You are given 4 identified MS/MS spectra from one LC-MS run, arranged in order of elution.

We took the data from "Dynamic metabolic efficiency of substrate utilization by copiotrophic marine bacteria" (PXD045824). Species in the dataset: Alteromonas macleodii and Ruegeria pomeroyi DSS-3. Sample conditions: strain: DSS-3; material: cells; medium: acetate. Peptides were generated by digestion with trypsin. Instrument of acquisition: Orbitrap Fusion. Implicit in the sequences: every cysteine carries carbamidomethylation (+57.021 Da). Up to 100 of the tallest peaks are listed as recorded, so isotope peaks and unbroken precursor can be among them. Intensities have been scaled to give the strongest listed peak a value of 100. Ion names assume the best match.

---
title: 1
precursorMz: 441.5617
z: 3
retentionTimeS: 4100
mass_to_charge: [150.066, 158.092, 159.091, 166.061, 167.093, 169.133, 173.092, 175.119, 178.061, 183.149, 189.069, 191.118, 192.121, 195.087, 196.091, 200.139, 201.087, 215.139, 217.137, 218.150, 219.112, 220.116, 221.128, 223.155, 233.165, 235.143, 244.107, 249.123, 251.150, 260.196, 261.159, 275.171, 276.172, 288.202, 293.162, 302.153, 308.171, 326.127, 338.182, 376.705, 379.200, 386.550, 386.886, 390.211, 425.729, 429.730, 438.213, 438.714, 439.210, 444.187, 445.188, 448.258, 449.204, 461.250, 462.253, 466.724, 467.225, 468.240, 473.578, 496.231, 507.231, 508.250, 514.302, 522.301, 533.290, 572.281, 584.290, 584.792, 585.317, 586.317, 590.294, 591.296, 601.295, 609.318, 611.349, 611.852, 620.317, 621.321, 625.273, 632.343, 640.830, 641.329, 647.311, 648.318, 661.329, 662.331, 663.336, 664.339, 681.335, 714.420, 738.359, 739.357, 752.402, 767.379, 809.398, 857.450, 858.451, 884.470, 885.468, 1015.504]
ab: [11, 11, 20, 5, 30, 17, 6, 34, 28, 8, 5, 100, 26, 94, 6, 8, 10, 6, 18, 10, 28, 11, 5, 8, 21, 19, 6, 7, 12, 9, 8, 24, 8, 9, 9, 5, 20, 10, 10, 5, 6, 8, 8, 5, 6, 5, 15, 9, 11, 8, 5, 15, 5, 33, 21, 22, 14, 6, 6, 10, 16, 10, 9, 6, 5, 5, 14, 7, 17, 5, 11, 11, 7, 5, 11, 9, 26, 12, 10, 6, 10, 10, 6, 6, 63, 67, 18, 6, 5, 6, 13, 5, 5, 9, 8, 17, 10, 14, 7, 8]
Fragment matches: 167.09 a2, 195.09 b2, 196.09 b2 13C, 260.20 y2, 293.16 y5^2, 302.15 int IMG, 308.17 b3, 326.13 int HGM, 438.21 b8^2, 438.71 b8^2 13C, 439.21 b4, 448.26 y4, 466.72 b9^2, 467.23 b9^2 13C, 468.24 a5, 496.23 b5, 585.32 y5, 586.32 y5 13C, 609.32 b6, 738.36 b7, 739.36 b7 13C, 884.47 y8, 885.47 y8 13C, 1015.50 y9
Candidate: GHIMGLEHGMLK [confident]
Mods: none; Bond coverage: 9 of 11; From protein: Soluble pyridine nucleotide transhydrogenase (sthA, Q5LLU3); Location: 386-397
Likely co-fragmented peptide: AFAEWGAK/2 at m/z 440.22, with 218.15 y2, 219.11 b2, 275.17 y3, 461.25 y4, 590.29 y5, 661.33 y6

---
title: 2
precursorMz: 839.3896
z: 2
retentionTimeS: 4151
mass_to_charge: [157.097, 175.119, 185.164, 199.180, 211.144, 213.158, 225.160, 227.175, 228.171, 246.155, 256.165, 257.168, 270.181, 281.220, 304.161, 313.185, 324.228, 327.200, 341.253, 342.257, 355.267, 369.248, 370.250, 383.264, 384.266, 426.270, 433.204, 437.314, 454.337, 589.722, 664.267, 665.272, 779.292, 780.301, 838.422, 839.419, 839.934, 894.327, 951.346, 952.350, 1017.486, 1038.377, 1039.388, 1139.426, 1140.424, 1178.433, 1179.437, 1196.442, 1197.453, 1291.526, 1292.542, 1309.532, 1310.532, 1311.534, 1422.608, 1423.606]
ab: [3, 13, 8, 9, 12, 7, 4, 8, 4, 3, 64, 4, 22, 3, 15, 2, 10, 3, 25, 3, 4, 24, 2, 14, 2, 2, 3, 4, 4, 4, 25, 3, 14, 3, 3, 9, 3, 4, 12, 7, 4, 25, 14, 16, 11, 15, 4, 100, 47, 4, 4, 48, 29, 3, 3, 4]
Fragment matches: 157.10 b2, 175.12 y1, 185.16 int VI-CO, 199.18 int IL-CO, 213.16 int VI, 227.18 int IL, 228.17 a3, 256.17 b3, 257.17 b3 13C, 270.18 int GVI, 304.16 y2, 341.25 a4, 342.26 a4 13C, 369.25 b4, 370.25 b4 13C, 383.26 int GVIL, 384.27 int GVIL 13C, 433.20 y3, 589.72 y11-H2O^2, 664.27 y5, 665.27 y5 13C, 779.29 y6, 780.30 y6 13C, 894.33 y7, 951.35 y8, 952.35 y8 13C, 1038.38 y9, 1039.39 y9 13C, 1139.43 y10, 1140.42 y10 13C, 1178.43 y11-H2O, 1179.44 y11-H2O 13C, 1196.44 y11, 1197.45 y11 13C, 1291.53 y12-H2O, 1309.53 y12, 1310.53 y12 13C, 1311.53 y12 13C2, 1422.61 y13, 1423.61 y13 13C
Candidate: VGVILGTSGDDCAEER [confident]
Mods: only the fixed ones; Bond coverage: 13 of 15; From protein: Response regulator (SPO0931, Q5LUX1); Location: 95-110

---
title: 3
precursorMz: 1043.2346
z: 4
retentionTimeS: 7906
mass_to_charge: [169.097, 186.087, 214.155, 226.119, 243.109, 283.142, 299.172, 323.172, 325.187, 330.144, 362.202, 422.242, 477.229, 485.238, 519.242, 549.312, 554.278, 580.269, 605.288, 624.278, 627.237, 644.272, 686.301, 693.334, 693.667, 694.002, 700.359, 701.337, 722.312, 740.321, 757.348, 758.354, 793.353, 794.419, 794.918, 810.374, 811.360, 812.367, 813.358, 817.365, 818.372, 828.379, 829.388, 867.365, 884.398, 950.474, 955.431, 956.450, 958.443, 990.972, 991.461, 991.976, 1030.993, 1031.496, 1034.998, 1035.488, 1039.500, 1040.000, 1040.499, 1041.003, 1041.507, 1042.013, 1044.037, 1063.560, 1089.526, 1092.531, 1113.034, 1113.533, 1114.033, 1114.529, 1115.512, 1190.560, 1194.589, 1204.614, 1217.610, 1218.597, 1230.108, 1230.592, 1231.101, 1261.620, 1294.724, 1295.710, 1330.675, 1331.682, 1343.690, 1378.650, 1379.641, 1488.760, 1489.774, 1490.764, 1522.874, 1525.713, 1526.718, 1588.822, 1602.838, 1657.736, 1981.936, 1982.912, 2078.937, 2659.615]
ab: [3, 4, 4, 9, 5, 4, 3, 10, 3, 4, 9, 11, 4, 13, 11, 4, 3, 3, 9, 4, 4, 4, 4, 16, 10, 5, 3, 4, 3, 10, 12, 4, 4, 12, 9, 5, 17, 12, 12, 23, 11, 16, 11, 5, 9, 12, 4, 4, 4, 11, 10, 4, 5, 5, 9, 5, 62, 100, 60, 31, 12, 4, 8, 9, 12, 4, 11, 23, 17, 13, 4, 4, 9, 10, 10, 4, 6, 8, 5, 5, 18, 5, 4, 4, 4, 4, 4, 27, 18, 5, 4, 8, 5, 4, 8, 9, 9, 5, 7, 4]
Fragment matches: 243.11 int NGA, 299.17 int NLA, 323.17 int PPQ, 325.19 int PQV, 330.14 int TNN, 362.20 y3, 422.24 int PPQV, 477.23 y4, 605.29 y5, 627.24 b7-NH3, 644.27 b7, 693.33 y19^3, 693.67 y19^3 13C, 694.00 y19^3 13C2, 740.32 b8-NH3, 757.35 b8, 758.35 b8 13C, 810.37 b9-H2O, 811.36 b9-NH3, 812.37 b9-NH3 13C, 817.37 y7, 818.37 y7 13C, 828.38 b9, 829.39 b9 13C, 990.97 y18^2, 1030.99 y19-NH3^2, 1031.50 y19-NH3^2 13C, 1039.50 y19^2, 1040.00 y19^2 13C, 1040.50 y19^2 13C2, 1041.00 y19^2 13C3, 1089.53 y10, 1113.03 y20^2, 1113.53 y20^2 13C, 1114.03 y20^2 13C2, 1114.53 y20^2 13C3, 1190.56 y11, 1378.65 y13, 1525.71 y14, 1526.72 y14 13C
Candidate: AADGTNNLAPYSFFNGAAYFPPQVMFSTTGSKPDQDNTK [fairly confident]
Mods: none; Bond coverage: 14 of 38; From protein: Flavin reductase like domain-containing protein (SPO3056, Q5LNZ6); Location: 32-70

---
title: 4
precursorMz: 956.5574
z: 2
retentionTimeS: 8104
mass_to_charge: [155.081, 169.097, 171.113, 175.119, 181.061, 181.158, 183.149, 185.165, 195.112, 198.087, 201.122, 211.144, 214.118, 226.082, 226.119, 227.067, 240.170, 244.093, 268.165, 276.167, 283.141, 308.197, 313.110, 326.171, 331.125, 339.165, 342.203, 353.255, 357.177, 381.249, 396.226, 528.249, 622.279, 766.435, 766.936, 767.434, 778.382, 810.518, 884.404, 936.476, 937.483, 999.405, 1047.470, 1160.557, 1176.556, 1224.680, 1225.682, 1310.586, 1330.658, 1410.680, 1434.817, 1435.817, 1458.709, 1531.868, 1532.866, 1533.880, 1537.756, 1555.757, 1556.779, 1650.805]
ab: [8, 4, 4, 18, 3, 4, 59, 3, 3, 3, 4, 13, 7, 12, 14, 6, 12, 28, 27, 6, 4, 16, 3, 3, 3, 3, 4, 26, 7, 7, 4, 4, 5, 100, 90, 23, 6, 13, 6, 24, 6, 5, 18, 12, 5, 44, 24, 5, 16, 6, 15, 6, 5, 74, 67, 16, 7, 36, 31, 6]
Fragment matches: 155.08 int GP, 169.10 int PA, 171.11 b2, 175.12 y1, 183.15 int PI-CO, 195.11 int PP, 211.14 int PI, 214.12 int VN, 240.17 a3, 268.17 b3, 308.20 int PIP, 353.26 a4, 381.25 b4, 528.25 int PAMDI, 766.44 y14^2, 766.94 y14^2 13C, 767.43 y14^2 13C2, 810.52 y7, 1224.68 y11, 1225.68 y11 13C, 1434.82 y13, 1435.82 y13 13C, 1531.87 y14, 1532.87 y14 13C, 1533.88 y14 13C2
Candidate: LGPIPPLPAMDIVLVNPR [fairly confident]
Mods: none; Bond coverage: 7 of 17; From protein: 4-diphosphocytidyl-2-C-methyl-D-erythritol kinase (ispE, Q5LX98); Location: 149-166